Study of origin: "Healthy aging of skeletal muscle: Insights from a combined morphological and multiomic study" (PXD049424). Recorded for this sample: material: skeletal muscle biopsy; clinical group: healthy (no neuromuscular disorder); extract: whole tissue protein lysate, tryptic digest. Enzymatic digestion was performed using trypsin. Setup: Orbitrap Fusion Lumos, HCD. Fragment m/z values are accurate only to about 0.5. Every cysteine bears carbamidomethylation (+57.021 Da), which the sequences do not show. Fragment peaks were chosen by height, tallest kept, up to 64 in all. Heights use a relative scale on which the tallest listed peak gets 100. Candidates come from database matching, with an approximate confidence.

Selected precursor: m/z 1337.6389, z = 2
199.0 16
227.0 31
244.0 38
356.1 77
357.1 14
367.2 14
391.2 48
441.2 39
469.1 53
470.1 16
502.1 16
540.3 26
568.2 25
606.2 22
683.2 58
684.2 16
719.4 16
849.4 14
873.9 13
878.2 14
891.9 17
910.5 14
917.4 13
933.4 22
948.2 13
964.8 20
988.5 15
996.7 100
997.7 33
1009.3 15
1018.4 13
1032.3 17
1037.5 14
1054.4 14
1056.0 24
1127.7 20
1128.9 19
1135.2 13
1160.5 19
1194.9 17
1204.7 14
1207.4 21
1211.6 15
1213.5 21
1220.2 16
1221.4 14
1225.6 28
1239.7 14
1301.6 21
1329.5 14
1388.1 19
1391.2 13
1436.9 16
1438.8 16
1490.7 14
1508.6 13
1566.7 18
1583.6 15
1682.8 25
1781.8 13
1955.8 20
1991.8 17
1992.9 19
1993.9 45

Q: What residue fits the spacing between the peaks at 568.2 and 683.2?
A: gap=115.0; residue=aspartate (D); residue mass=115.0

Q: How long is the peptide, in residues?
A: The peptide is 23 residues long.

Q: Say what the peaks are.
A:
199.0 → a2
227.0 → b2
244.0 → y2
356.1 → b3
357.1 → b3 13C
391.2 → y3
441.2 → a4
469.1 → b4
470.1 → b4 13C
502.1 → y4-NH3
568.2 → b5
606.2 → y5
683.2 → b6
684.2 → b6 13C
719.4 → y6
948.2 → y16²⁺
996.7 → y17²⁺
1054.4 → y18²⁺
1213.5 → y10
1566.7 → y13
1955.8 → b17
1991.8 → y17
1992.9 → y17 13C

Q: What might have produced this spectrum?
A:
#1 PEEIVDPNVDEHSVMTYLSQFPK, probability 99%

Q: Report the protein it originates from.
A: Filamin-A (FLNA, P21333), residues 244 to 266 (shared; other genes: 1).

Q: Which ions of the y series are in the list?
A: y2, y3, y5, y6, y10, y13, y16, y17 and y18.